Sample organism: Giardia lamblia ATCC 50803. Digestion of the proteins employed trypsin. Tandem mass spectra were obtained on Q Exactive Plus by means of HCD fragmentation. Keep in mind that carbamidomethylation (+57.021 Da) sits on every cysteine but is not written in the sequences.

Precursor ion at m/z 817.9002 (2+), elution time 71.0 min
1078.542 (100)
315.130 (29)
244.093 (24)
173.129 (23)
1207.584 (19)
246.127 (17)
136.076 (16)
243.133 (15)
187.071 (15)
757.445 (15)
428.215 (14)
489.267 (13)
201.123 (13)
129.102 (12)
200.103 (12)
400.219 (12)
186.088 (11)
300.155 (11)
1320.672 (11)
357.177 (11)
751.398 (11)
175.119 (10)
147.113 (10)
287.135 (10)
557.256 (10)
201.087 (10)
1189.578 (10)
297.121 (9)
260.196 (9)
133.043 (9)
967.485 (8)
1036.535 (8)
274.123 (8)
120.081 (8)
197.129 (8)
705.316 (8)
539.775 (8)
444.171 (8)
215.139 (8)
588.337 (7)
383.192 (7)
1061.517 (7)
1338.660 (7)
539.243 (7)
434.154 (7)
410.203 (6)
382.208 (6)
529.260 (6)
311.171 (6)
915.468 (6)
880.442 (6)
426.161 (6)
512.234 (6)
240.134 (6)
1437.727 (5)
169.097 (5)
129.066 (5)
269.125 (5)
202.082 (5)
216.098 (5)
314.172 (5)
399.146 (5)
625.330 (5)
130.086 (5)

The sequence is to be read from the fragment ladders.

Converting the precursor at m/z 817.9002 (2+) to neutral mass gives 1633.786 Da.

y ladder from the C-terminus, baseline water + proton = 19.018:
y1 147.113: +128.095 = K
y2 260.196: +113.083 = L/I
y4 489.267: +229.071 = maybe D + N; order not shown
y5 588.337: +99.070 = V
y6 751.398: +163.061 = Y
y7 880.442: +129.044 = E
y9 1078.542: +198.100 = maybe P + T; order not shown
y10 1207.584: +129.042 = E
y11 1320.672: +113.088 = L/I
From the last y ion to the intact peptide (MH+): 314.12 = maybe Q + W; order not shown

b ladder (N-terminus first), start = proton (1.007):
b 129.066: +128.059 = maybe Q, or A + G; order not shown
b 186.088: +57.022 = G
b 315.130: +129.042 = E
b 428.215: +113.085 = L/I
b 557.256: +129.041 = E

Combined: [gap 128.059]GELE[gap 198.100]EYV[gap 229.071]LK. These steps give only the mass of each gap. L is written for L/I.

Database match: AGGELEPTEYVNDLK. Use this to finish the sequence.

128.059: AG, 128.059 by calculation
198.100: PT, 198.100 by calculation
229.071: ND, 229.070 by calculation
Its calculated mass is 1633.784 Da, and the precursor gives 1633.786.

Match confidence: confident
Peak identities:
- 147.113: y1
- 260.196: y2
- 489.267: y4
- 588.337: y5
- 751.398: y6
- 880.442: y7
- 1078.542: y9
- 539.775: y9²⁺
- 1207.584: y10
- 1320.672: y11
- 129.066: b2
- 186.088: b3
- 315.130: b4
- 428.215: b5
- 557.256: b6
- 129.102: y1-H2O
- 130.086: y1-NH3
- 1061.517: y9-NH3
- 1189.578: y10-H2O
- 297.121: b4-H2O
- 410.203: b5-H2O
- 539.243: b6-H2O
- 287.135: a4
- 400.219: a5
- 529.260: a6
- 187.071: int GE
- 215.139: int EL-CO
- 243.133: int EL
- 244.093: int GGE
- 300.155: int GEL
- 357.177: int GGEL
- 136.076: immonium Y